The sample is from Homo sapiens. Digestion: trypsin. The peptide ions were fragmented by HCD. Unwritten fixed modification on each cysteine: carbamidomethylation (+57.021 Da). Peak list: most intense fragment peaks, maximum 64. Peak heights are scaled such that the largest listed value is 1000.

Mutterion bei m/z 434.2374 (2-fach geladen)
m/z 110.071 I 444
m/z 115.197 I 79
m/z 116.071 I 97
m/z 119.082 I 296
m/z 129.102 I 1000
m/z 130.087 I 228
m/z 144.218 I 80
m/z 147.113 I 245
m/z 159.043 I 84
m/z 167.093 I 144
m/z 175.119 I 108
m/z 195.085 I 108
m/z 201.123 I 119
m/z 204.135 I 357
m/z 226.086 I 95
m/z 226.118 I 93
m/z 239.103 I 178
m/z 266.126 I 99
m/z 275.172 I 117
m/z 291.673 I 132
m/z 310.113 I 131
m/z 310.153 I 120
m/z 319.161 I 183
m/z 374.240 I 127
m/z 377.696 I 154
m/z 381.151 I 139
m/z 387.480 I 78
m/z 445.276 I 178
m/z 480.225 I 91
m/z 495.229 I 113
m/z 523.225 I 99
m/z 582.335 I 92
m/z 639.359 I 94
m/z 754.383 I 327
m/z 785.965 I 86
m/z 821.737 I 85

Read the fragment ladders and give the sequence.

With a charge of 2+, the precursor at m/z 434.2374 amounts to 866.460 Da as a neutral molecule.

y ladder as read from the C-terminus, with water plus a proton (19.018) as the base:
y1 147.113: +128.095 = K
y(n) 275.172: +128.059 = perhaps Q, or A + G (order unknown)
y(n) 374.240: +99.068 = V
y(n) 445.276: +71.036 = A
y(n) 582.335: +137.059 = H
y(n) 639.359: +57.024 = G
y(n) 754.383: +115.024 = D
From the final y ion to the full peptide (MH+): 113.08 = L/I

What the steps support is LDGHAV[gap 128.059]K; they leave the rest open. Each L may be isoleucine.

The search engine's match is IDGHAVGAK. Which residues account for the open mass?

GA accounts for the 128.059 gap (calc. 128.059).
Calculated mass 866.461 Da; observed 866.460 Da.

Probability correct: 0.99
Marked peaks: 110.071 (Imm-H), 129.102 (y1-H2O), 130.087 (y1-NH3), 147.113 (y1), 201.123 (a2), 266.126 (internal GHA), 275.172 (y3), 291.673 (y6(2+)), 310.113 (internal DGH), 374.240 (y4), 377.696 (y8(2+)), 381.151 (internal DGHA), 445.276 (y5), 582.335 (y6), 639.359 (y7), 754.383 (y8)